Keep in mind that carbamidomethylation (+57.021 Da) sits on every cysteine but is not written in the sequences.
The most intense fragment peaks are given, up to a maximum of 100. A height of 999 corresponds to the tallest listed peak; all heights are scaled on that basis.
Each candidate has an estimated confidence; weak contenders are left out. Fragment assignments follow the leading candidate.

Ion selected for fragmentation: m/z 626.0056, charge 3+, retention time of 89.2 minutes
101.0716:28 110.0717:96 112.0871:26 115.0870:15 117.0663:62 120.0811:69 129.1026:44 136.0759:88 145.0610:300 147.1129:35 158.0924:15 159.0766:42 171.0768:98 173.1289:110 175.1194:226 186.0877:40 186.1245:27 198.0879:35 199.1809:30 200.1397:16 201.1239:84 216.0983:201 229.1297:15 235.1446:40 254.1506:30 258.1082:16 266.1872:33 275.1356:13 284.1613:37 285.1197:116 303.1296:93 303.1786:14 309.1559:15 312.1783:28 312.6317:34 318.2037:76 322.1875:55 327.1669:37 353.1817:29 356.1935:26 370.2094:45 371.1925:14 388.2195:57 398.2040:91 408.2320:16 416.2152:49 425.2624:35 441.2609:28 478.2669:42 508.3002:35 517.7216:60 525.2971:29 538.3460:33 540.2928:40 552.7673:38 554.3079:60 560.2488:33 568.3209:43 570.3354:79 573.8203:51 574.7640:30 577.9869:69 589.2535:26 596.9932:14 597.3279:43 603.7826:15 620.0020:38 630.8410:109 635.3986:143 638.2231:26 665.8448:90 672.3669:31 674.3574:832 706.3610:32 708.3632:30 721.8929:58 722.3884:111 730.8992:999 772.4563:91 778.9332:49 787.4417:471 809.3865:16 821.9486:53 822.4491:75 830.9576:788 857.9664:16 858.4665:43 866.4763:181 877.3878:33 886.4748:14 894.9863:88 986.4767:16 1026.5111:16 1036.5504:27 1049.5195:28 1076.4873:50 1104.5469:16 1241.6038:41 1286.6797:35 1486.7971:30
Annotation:
mz,ion
175.1194,y1
312.1783,y2
425.2624,y3
538.3460,y4
635.3986,y5
318.2037,y5++
772.4563,y6
508.3002,y8++
573.8203,y9++
630.8410,y10++
674.3574,y11++
730.8992,y12++
787.4417,y13++
830.9576,y14++
554.3079,y14+++
866.4763,y15++
577.9869,y15+++
894.9863,y16++
596.9932,y16+++
145.0610,b2
216.0983,b3
303.1296,b4
416.2152,b5
1104.5469,b11
1241.6038,b12
158.0924,y1-NH3
408.2320,y3-NH3
665.8448,y11-NH3++
721.8929,y12-H2O++
722.3884,y12-NH3++
778.9332,y13-NH3++
821.9486,y14-H2O++
822.4491,y14-NH3++
857.9664,y15-NH3++
886.4748,y16-NH3++
198.0879,b3-H2O
285.1197,b4-H2O
398.2040,b5-H2O
117.0663,a2
275.1356,a4
388.2195,a5
620.0020,prec-H2O+++
159.0766,int(AS)
173.1289,int(SL-CO)
201.1239,int(SL)
110.0717,imm(H)
112.0871,imm(R-NH3)
First choice: SGASLLSNMSRHPLLHR
Est. probability: 0.99
Formula: C79H134N28O23S
Calculated mass: 1874.9897 Da
Precursor mass error: +2.8 ppm
Bond coverage: 15 of 16
Organism: Homo sapiens

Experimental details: The sample was prepared from Homo sapiens. Experimental condition: material: stimulated saliva; extract: LysC and trypsin digest; method: nano-LC C18 reversed phase, Q Exactive HF, top12 DDA HCD. Cleaved with trypsin. The fragments were produced by HCD.